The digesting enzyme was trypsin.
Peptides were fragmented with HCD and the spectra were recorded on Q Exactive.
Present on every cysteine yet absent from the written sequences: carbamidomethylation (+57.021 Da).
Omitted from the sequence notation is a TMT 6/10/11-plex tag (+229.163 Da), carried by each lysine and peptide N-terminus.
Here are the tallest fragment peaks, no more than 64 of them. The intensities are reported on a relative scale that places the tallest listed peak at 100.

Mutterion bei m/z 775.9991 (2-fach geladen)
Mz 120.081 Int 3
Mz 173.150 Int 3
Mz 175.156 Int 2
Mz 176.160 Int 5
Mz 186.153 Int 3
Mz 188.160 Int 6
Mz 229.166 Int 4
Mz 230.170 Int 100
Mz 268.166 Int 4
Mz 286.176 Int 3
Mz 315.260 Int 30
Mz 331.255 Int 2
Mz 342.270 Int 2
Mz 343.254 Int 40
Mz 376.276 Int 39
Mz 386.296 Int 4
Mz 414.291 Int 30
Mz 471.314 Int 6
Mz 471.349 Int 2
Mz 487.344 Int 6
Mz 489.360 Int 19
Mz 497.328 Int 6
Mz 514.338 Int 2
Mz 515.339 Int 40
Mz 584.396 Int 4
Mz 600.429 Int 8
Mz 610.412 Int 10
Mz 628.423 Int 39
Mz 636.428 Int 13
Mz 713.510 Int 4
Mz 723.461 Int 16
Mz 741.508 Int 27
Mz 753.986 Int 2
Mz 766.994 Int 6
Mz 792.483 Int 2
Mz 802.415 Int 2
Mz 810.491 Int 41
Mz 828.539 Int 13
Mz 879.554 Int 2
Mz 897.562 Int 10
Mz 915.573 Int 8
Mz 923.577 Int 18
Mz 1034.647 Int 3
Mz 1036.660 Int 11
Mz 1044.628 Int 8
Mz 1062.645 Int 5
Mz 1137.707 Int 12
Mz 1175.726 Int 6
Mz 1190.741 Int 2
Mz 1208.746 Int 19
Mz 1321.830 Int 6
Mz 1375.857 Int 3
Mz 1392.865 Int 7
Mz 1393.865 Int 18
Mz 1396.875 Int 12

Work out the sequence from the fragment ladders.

The precursor at m/z 775.9991 with charge 2+ has a neutral mass of 1549.984 Da.

The y series is read from the C-terminus and starts from water plus a proton (19.018):
y1 376.276: +357.258 = K(+229.16)
y2 489.360: +113.084 = L/I
y3 636.428: +147.068 = F
y4 723.461: +87.033 = S
y5 810.491: +87.030 = S
y6 923.577: +113.086 = L/I
y7 1036.660: +113.083 = L/I
y8 1137.707: +101.047 = T
y9 1208.746: +71.039 = A
Gap from the last y ion to MH+: 342.24 = L/I with the terminal +229.16

The b ladder begins at 1.007 (a proton) and is read from the N-terminus:
b1 343.254: +342.247 = L/I with the terminal +229.16
b2 414.291: +71.037 = A
b3 515.339: +101.048 = T
b4 628.423: +113.084 = L/I
b5 741.508: +113.085 = L/I
b6 828.539: +87.031 = S
b7 915.573: +87.034 = S
b8 1062.645: +147.072 = F
b9 1175.726: +113.081 = L/I
The gap from the last b ion to the whole peptide (MH+, less water) is 357.25, which corresponds to K(+229.16)

The spectrum is assigned to IATLISSFLK, calculated mass 1549.985 Da. The ladders do not distinguish L from I.

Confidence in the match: 0.99
What each peak is: 230.170 is intact tag; 810.491 is y5; 343.254 is b1; 515.339 is b3; 628.423 is b4; 376.276 is y1; 414.291 is b2; 315.260 is a1; 741.508 is b5; 489.360 is y2; 1208.746 is y9; 923.577 is y6; 723.461 is y4; 828.539 is b6; 636.428 is y3; 1137.707 is y8; 1036.660 is y7; 610.412 is b4-H2O; 897.562 is b7-H2O; 600.429 is a4; 1044.628 is b8-H2O; 915.573 is b7; 497.328 is b3-H2O; 1175.726 is b9; 487.344 is a3; 766.994 is precursor-H2O++; 1062.645 is b8; 386.296 is a2; 268.166 is int(ATL-H2O); 713.510 is a5; 120.081 is immonium F; 1034.647 is a8; 286.176 is int(ATL); 792.483 is y5-H2O; 1190.741 is y9-H2O; 471.349 is y2-H2O